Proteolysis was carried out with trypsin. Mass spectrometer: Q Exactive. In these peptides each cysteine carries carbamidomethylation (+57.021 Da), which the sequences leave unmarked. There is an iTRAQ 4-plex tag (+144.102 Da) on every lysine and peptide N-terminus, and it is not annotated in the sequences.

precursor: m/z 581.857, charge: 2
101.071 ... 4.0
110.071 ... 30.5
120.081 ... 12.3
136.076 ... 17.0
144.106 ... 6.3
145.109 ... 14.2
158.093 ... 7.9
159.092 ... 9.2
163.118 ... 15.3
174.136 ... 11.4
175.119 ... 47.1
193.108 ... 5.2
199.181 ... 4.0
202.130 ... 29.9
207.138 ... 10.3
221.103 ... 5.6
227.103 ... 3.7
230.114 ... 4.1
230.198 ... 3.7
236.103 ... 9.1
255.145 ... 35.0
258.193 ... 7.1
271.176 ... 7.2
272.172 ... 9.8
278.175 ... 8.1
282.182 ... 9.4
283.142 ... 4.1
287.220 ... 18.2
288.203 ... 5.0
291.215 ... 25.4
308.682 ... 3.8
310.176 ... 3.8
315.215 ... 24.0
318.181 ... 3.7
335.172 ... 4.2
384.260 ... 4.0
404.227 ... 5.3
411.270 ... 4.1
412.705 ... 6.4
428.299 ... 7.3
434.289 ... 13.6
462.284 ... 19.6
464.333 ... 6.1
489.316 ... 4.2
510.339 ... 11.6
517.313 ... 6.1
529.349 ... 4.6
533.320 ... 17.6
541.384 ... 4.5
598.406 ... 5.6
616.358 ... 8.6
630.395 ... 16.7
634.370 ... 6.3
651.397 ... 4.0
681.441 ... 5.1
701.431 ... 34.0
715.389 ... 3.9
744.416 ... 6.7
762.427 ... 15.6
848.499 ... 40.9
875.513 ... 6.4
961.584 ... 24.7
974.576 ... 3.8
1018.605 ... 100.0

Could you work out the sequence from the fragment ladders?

For precursor m/z 581.857 and charge 2+: neutral mass 1161.699 Da.

Beginning at water plus a proton (19.018), read the y ions from the C-terminus:
y1 175.119: +156.101 = R
y2 288.203: +113.084 = L/I
y4 529.349: +241.146 = a gap that may be L/I + Q (this step gives no order)
y5 630.395: +101.046 = T
y6 701.431: +71.036 = A
y7 848.499: +147.068 = F
y8 961.584: +113.085 = L/I
Whole peptide (MH+) minus the last y ion: 201.12 = G with the terminal +144.10

b series, read from the N-terminus, beginning at a proton (1.007):
b1 202.130: +201.123 = G with the terminal +144.10
b2 315.215: +113.085 = L/I
b3 462.284: +147.069 = F
b4 533.320: +71.036 = A
b5 634.370: +101.050 = T
b6 762.427: +128.057 = Q
b7 875.513: +113.086 = L/I
MH+ minus water minus the last b ion: 269.18 = a gap that may be L/I + R (this step gives no order)

This spectrum was matched to GLFATQLIR, which has a computed mass of 1161.699 Da. The ladders do not distinguish L from I.

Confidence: 99%
Marked peaks:
175.119: y1
288.203: y2
529.349: y4
630.395: y5
701.431: y6
848.499: y7
961.584: y8
202.130: b1
315.215: b2
462.284: b3
533.320: b4
634.370: b5
762.427: b6
875.513: b7
158.093: y1-NH3
271.176: y2-NH3
384.260: y3-NH3
616.358: b5-H2O
744.416: b6-H2O
174.136: a1
287.220: a2
434.289: a3
230.114: TQ internal
101.071: Q immonium
120.081: F immonium
145.109: tag ion